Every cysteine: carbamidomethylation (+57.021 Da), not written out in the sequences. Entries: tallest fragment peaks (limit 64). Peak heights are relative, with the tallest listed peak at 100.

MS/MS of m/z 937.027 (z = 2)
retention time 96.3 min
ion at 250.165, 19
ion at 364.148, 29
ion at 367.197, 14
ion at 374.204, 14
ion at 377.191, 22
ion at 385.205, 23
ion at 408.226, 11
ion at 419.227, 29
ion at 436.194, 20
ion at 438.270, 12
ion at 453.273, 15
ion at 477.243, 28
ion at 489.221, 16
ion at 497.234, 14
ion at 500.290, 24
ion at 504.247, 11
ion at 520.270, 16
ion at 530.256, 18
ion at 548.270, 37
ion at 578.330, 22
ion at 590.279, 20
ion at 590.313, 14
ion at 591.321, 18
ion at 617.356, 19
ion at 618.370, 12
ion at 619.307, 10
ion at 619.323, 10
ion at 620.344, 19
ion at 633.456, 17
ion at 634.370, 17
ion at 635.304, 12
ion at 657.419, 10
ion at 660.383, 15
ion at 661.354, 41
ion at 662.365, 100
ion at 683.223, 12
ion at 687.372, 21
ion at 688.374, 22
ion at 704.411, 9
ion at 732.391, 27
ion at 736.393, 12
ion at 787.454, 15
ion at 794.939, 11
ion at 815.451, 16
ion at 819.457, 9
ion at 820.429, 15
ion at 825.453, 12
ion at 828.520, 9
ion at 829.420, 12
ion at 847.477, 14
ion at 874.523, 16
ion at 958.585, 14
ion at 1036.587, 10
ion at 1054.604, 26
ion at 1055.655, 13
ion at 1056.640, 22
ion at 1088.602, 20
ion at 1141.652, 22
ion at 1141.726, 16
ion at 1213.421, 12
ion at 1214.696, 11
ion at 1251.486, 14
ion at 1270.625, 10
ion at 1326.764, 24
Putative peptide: EALAYLASPAVVAASAIAGK
Match confidence: strong
PTMs: none; Order not fixed by the main ion series: E1-A4, P9-V11, V12-A13, A14-K20
Fragment assignments:
617.356 → y7
787.454 → y9 +VA
1054.604 → y12 +PAV
1141.652 → y13 +S
385.205 → b4
548.270 → b5 +Y
661.354 → b6 +L
732.391 → b7 +A
367.197 → b4-18
530.256 → b5-18

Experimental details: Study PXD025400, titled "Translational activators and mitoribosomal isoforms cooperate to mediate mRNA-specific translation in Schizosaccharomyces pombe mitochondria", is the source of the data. The sample comes from Schizosaccharomyces pombe 927. Anti-cMyc immunoprecipitation from mitochondria (Mg2+), short SDS-PAGE migration, Coomassie staining, in-gel trypsin digestion; nanoElute C18 Aurora column 100 min gradient, timsTOF Pro PASEF DDA, m/z 100-1700. Sample details: material: mitochondria; extract: anti-cMyc immunoprecipitate. Protease: trypsin. Instrument used: timsTOF Pro.